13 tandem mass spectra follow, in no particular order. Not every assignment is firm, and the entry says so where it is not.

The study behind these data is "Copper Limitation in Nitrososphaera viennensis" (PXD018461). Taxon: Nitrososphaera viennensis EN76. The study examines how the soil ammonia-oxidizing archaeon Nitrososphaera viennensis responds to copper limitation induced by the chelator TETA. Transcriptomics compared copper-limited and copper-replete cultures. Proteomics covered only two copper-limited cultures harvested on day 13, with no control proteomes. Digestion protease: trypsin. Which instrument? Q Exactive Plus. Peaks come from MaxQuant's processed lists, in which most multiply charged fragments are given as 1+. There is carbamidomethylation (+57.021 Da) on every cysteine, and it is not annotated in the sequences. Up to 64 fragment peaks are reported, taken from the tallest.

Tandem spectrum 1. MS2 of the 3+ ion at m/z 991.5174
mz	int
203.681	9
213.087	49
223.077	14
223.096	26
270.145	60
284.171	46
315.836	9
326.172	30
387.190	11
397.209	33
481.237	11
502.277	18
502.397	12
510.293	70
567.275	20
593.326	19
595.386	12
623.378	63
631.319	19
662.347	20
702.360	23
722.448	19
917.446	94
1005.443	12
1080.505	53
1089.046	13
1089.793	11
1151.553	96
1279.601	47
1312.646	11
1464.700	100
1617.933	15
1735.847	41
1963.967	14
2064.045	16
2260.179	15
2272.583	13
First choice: VSTPDLALLVLDGTIGQQAYSQAEAFHK
Assignment confidence: 90%
Lower-ranked matches: none found
Elemental formula: C133H210N34O43 | Intensity explained: 78% | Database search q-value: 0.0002 | Measured neutral mass: 2971.530 Da
Ions assigned: 213.087: internal PD; 270.145: b3-H2O; 284.171: y2; 326.172: internal PDL; 387.190: internal LDGT; 397.209: internal PDLA; 502.277: y4; 510.293: internal PDLAL; 567.275: y10-H2O++; 623.378: internal PDLALL; 631.319: y5; 702.360: y6; 917.446: y8; 1080.505: y9; 1151.553: y10; 1279.601: y11; 1464.700: y13; 1735.847: y16; 1963.967: y18

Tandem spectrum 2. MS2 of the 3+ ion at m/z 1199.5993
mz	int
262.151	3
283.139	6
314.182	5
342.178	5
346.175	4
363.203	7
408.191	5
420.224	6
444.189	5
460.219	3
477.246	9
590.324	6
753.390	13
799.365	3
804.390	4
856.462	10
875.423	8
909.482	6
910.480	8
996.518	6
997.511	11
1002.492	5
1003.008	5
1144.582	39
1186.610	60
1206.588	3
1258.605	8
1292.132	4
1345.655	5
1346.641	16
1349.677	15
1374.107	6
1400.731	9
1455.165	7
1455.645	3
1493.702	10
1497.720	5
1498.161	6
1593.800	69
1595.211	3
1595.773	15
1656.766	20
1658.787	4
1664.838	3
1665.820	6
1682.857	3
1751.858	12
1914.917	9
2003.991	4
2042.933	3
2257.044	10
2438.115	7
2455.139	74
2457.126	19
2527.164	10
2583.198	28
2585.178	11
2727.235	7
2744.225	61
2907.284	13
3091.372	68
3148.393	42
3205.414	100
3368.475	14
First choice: KKEMPLEPVFNSPGQYSAPFYPTIATTYTYR
Assignment confidence: 90%
Lower-ranked matches: none found
Elemental formula: C168H246N38O48S | Intensity explained: 26% | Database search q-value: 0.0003 | Measured neutral mass: 3595.776 Da
Ions assigned: 283.139: internal PGQ; 408.191: internal PFY; 420.224: b7-NH3++; 804.390: y6; 856.462: b7; 875.423: y7; 1002.492: b18++; 1186.610: y10; 1349.677: y11; 1400.731: b12; 1593.800: y13; 1664.838: y14; 1665.820: b15-NH3; 1682.857: b15; 1751.858: y15; 1914.917: y16; 2003.991: b18; 2527.164: y22-H2O

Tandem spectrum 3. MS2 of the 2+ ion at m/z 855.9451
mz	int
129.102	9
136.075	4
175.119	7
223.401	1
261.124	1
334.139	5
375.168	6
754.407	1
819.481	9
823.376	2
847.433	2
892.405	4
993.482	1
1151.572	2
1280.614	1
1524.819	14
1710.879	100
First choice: ADVKEAYDVFLRER
Assignment confidence: 60%
Lower-ranked matches: none found
Measured neutral mass: 1709.876 Da
Ions assigned: 136.075: Y immonium; 175.119: y1; 754.407: y12-NH3++; 819.481: y6; 847.433: p-NH3++; 892.405: b8; 1151.572: y9-NH3; 1280.614: y10-NH3; 1524.819: y12; 1710.879: p

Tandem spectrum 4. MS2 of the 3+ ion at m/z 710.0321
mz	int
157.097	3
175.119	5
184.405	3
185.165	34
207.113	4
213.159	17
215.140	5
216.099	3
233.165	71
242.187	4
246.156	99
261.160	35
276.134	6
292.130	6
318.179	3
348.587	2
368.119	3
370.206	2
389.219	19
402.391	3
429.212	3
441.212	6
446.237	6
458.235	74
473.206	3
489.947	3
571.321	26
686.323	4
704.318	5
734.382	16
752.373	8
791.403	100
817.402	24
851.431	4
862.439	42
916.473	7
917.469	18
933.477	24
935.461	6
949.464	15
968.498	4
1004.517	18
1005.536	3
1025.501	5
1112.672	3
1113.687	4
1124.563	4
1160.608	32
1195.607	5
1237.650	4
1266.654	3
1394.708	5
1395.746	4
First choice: IFQVDDHIGVAAAGYIPDAR
Assignment confidence: 99%
Lower-ranked matches: none found
Elemental formula: C96H146N26O29 | Intensity explained: 75% | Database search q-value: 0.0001 | Measured neutral mass: 2127.074 Da
Ions assigned: 157.097: internal GV; 175.119: y1; 233.165: a2; 246.156: y2; 261.160: b2; 276.134: internal FQ; 292.130: internal AGY; 368.119: internal DDH; 389.219: b3; 441.212: y4-NH3; 458.235: y4; 571.321: y5; 734.382: y6; 791.403: y7; 862.439: y8; 933.477: y9; 1004.517: y10; 1025.501: b9; 1124.563: b10; 1160.608: y12; 1195.607: b11; 1266.654: b12; 1394.708: b14

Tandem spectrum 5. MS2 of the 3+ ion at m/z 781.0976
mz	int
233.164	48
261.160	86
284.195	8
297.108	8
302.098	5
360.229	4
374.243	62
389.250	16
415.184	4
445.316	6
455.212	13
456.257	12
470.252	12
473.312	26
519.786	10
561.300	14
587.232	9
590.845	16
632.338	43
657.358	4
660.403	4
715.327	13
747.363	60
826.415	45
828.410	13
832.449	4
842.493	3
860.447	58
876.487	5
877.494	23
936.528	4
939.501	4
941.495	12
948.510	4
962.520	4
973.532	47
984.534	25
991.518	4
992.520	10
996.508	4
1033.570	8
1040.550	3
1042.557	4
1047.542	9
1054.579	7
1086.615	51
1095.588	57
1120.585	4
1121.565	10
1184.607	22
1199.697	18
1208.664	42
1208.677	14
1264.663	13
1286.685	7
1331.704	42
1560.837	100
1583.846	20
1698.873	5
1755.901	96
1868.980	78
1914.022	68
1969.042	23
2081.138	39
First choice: LFLVIGDTGIKHNTGDLVSSVR
Assignment confidence: 90%
Lower-ranked matches: none found
Elemental formula: C104H173N29O32 | Intensity explained: 36% | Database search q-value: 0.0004 | Measured neutral mass: 2340.271 Da
Ions assigned: 233.164: a2; 261.160: b2; 360.229: internal FLV; 374.243: b3; 445.316: a4; 473.312: b4; 660.403: y6; 832.449: y8; 984.534: y19++; 1047.542: y10; 1184.607: y11; 1583.846: y15; 1698.873: y16; 1755.901: y17; 1868.980: y18; 2081.138: y20

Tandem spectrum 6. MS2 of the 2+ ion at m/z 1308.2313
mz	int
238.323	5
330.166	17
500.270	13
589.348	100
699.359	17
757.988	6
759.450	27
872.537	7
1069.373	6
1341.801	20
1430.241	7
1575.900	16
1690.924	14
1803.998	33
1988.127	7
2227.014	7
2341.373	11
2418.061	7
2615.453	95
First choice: TDLVAQAILDAYKNNIIAVPVFAR
Assignment confidence: 90%
Lower-ranked matches: none found
Elemental formula: C120H195N31O34 | Intensity explained: 88% | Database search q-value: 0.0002 | Measured neutral mass: 2614.448 Da
Ions assigned: 330.166: b3; 500.270: b5; 589.348: y5; 699.359: b7; 759.450: y7; 872.537: y8; 1341.801: y12; 1575.900: y14; 1690.924: y15; 1803.998: y16; 1988.127: y18; 2615.453: p

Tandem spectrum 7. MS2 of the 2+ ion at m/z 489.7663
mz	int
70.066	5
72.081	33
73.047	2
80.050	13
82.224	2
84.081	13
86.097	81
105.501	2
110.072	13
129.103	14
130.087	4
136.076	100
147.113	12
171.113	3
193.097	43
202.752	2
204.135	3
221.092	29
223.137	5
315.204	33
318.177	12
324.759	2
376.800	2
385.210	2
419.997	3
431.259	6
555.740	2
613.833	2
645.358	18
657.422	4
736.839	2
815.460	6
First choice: YGIDVINGK
Assignment confidence: 99%
Lower-ranked matches: none found
Elemental formula: C44H71N11O14 | Intensity explained: 80% | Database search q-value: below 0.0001 | Measured neutral mass: 977.518 Da
Ions assigned: 72.081: V immonium; 84.081: K-NH3 immonium; 86.097: L/I immonium; 129.103: y1-H2O; 130.087: y1-NH3; 136.076: Y immonium; 147.113: y1; 171.113: internal GI; 193.097: a2; 204.135: y2; 221.092: b2; 318.177: y3; 385.210: internal GIDV; 431.259: y4; 645.358: y6; 815.460: y8

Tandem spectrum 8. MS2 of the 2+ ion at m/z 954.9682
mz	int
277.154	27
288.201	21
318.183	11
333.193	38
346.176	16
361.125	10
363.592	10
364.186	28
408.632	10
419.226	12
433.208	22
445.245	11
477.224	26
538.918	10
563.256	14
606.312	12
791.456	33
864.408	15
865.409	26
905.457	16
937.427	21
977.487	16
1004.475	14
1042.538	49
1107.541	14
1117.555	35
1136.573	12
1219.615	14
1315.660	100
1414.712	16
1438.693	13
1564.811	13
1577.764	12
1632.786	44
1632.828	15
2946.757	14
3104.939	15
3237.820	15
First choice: IYSMVCLHLWCLWK
Assignment confidence: 99%
Lower-ranked matches: none found
Elemental formula: C90H133N21O19S3 | Intensity explained: 52% | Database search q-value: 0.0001 | Measured neutral mass: 1907.922 Da
Ions assigned: 277.154: b2; 333.193: y2; 346.176: b3-H2O; 364.186: b3; 477.224: b4-H2O; 606.312: y4; 905.457: y6; 1004.475: b8; 1042.538: y7; 1117.555: b9; 1315.660: y9; 1414.712: y10; 1632.786: y12

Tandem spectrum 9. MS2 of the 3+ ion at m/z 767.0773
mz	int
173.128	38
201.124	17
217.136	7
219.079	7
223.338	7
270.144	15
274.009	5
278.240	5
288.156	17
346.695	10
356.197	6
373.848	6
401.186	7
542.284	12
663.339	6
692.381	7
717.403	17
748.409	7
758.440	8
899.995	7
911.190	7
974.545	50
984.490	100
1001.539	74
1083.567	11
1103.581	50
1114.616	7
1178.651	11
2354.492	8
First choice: RLHDGLYEVIEGSLWDRIK
Assignment confidence: 90%
Lower-ranked matches: none found
Elemental formula: C104H163N29O30 | Intensity explained: 62% | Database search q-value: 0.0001 | Measured neutral mass: 2298.210 Da
Ions assigned: 173.128: internal SL-CO; 201.124: internal SL; 346.695: b6++; 542.284: b9++; 663.339: b11++; 692.381: b6; 717.403: y5; 974.545: y8; 984.490: b8; 1083.567: b9; 1103.581: y9; 1178.651: b10-H2O

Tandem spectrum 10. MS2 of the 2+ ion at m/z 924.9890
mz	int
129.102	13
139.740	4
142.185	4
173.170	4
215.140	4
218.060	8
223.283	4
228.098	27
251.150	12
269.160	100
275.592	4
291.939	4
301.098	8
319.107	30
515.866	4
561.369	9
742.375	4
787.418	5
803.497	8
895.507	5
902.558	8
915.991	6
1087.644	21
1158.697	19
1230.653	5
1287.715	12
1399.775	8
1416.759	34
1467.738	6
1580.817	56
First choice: KFAGQSPHTGAQGSLIHL
Assignment confidence: 90%
Lower-ranked matches: none found
Elemental formula: C82H129N25O24 | Intensity explained: 45% | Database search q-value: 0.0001 | Measured neutral mass: 1847.963 Da
Ions assigned: 251.150: y2-H2O; 269.160: y2; 787.418: y16++; 895.507: y9; 915.991: p-H2O++; 1230.653: y12; 1467.738: b15; 1580.817: b16

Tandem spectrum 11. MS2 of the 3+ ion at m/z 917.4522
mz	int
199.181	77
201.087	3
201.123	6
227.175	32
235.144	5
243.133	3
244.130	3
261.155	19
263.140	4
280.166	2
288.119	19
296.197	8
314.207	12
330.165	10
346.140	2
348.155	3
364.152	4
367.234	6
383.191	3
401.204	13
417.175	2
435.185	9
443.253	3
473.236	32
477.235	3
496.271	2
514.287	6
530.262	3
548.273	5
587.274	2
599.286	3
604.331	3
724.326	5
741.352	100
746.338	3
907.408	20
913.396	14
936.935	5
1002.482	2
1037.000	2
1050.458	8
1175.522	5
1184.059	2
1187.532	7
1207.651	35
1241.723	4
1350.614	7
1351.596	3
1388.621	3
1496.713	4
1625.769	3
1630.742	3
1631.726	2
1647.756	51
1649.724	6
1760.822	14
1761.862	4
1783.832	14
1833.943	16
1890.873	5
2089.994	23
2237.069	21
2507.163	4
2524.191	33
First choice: IISAEFSLELPSIYHHGDPGNPDNK
Assignment confidence: 99%
Lower-ranked matches: none found
Elemental formula: C123H184N32O40 | Intensity explained: 76% | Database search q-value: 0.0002 | Measured neutral mass: 2749.335 Da
Ions assigned: 199.181: a2; 201.087: internal AE; 201.123: internal IS; 227.175: b2; 243.133: internal LE; 244.130: y2-NH3; 261.155: y2; 288.119: internal SAE; 296.197: b3-H2O; 314.207: b3; 330.165: internal SLE; 346.140: internal EFS-H2O; 348.155: internal AEF; 364.152: internal EFS; 367.234: b4-H2O; 401.204: internal ISAE; 435.185: internal SAEF; 443.253: internal SLEL; 473.236: y4; 477.235: internal EFSL; 496.271: b5-H2O; 514.287: b5; 587.274: y5; 724.326: y7-NH3; 741.352: y7; 913.396: y9; 936.935: y17-NH3++; 1050.458: y10; 1630.742: y15-NH3; 1647.756: y15; 1760.822: y16; 2089.994: y19; 2237.069: y20; 2507.163: y23-NH3; 2524.191: y23

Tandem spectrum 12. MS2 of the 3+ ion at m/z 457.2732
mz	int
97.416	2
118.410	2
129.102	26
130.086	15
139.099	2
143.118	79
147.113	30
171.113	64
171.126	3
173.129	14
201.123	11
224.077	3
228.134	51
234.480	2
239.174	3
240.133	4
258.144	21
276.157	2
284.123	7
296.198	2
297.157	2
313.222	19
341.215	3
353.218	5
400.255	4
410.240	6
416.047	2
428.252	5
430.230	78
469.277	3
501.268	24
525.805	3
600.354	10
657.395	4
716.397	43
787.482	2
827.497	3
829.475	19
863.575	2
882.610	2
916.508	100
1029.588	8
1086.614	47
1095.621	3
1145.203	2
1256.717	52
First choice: IGLGLSLSKAPGEK
Assignment confidence: 99%
Lower-ranked matches: none found
Elemental formula: C61H108N16O19 | Intensity explained: 92% | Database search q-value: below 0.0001 | Measured neutral mass: 1368.798 Da
Ions assigned: 129.102: y1-H2O; 130.086: y1-NH3; 143.118: a2; 147.113: y1; 171.113: b2; 173.129: internal LS-CO; 201.123: internal LS; 228.134: internal GLG; 258.144: y2-H2O; 276.157: y2; 284.123: internal PGE; 313.222: a4; 341.215: b4; 400.255: internal LSKA; 430.230: y4; 501.268: y5; 600.354: y12++; 716.397: y7; 829.475: y8; 916.508: y9; 1029.588: y10; 1086.614: y11; 1256.717: y13

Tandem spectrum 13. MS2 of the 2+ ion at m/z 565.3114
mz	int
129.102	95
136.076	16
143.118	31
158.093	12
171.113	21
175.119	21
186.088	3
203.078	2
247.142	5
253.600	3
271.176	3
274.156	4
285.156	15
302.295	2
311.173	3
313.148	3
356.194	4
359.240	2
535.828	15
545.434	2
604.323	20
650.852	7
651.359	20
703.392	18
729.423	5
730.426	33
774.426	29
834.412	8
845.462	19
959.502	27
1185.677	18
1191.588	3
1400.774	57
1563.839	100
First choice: AVNAAVNMALR
Assignment confidence: 99%
Lower-ranked matches: none found
Elemental formula: C47H84N16O14S | Intensity explained: 36% | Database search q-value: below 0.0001 | Measured neutral mass: 1128.608 Da
Ions assigned: 143.118: a2; 158.093: y1-NH3; 171.113: b2; 175.119: y1; 271.176: y2-NH3; 285.156: b3; 356.194: b4; 359.240: y3; 604.323: y5; 703.392: y6; 774.426: y7; 845.462: y8; 959.502: y9